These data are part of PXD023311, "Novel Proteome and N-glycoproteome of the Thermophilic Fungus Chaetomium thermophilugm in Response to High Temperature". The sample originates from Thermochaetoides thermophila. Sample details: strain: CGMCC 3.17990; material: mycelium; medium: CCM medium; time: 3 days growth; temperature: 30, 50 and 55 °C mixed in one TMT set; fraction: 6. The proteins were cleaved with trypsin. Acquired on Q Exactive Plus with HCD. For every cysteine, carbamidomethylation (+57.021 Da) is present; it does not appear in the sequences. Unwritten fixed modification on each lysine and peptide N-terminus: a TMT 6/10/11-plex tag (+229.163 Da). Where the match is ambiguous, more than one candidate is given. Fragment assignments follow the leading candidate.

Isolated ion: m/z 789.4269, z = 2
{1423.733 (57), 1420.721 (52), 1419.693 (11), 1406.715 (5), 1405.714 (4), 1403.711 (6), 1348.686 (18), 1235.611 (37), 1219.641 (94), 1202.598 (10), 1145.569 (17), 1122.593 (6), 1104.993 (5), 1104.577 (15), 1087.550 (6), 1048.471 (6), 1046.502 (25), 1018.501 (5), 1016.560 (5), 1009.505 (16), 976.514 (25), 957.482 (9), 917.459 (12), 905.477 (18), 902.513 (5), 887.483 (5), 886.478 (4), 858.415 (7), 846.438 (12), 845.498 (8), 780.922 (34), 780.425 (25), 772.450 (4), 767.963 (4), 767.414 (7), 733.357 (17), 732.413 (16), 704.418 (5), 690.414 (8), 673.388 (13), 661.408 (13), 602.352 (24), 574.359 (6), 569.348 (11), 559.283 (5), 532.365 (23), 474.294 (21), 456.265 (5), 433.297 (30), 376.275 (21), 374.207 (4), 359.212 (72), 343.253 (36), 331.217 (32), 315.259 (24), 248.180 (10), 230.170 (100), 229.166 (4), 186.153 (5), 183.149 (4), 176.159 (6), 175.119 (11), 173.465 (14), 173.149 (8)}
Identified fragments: 175.119 is y1, 733.357 is y8, 846.438 is y9, 1009.505 is y10, 1122.593 is y11, 1219.641 is y12, 359.212 is b1, 456.265 is b2, 569.348 is b3, 732.413 is b4, 845.498 is b5, 902.513 is b6, 1016.560 is b7, 1104.577 is y11-H2O, 331.217 is a1, 704.418 is a4, 780.425 is p-H2O^2, 374.207 is int(PLY), 230.170 is intact tag, 780.922 is p-H2O^2 13C
Peptide candidates:
- EPLYLGNAGTASR | high
Monoisotopic mass: 1576.8412 Da; Share of listed intensity explained: 44%; Bonds covered: 8 of 12; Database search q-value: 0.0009; Source protein: Pentafunctional AROM polypeptide (CTHT_0008860, G0S061); Residues: 488-500; Organism: Chaetomium thermophilum; Neutral mass: 1576.839 Da; Order not fixed by the main ion series: A8-S12
Another precursor seems to contribute: IMQADEEVGK [z=2] - 376.275 is y1, 433.297 is y2, 474.294 is b2, 532.365 is y3, 602.352 is b3, 661.408 is y4, 673.388 is b4, 905.477 is y6, 917.459 is b6, 976.514 is y7, 1046.502 is b7, 1145.569 is b8, 1202.598 is b9, 1235.611 is y9